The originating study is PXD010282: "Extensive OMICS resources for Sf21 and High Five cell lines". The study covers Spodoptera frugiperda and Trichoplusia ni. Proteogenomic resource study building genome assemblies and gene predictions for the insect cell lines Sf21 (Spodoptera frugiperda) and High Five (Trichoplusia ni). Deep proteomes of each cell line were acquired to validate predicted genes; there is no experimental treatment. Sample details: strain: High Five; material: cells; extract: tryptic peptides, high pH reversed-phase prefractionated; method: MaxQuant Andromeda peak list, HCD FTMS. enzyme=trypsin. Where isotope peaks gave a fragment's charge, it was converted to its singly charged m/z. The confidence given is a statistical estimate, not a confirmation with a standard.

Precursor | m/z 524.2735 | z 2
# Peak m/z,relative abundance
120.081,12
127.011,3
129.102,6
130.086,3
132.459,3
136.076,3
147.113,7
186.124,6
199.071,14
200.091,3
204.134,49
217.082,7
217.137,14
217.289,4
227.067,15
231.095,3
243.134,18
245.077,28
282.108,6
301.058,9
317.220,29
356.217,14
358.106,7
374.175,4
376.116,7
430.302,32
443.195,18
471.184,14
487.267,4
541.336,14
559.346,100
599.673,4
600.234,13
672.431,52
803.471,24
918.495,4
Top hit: EDMIELLGK (very strong, 99%)
Precursor error: +0.6 ppm | Bond coverage: 8 of 8 | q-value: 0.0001 | Neutral mass: 1046.532 Da
Peak annotations: y1-H2O (129.10), y1-NH3 (130.09), y1 (147.11), y2-H2O (186.12), y2 (204.13), a2 (217.08), b2-H2O (227.07), IE internal (243.13), b2 (245.08), y3 (317.22), IEL internal (356.22), b3-H2O (358.11), MIE internal (374.18), b3 (376.12), y4 (430.30), y5-H2O (541.34), y5 (559.35), b5-H2O (600.23), y6 (672.43), y7 (803.47), y8 (918.50)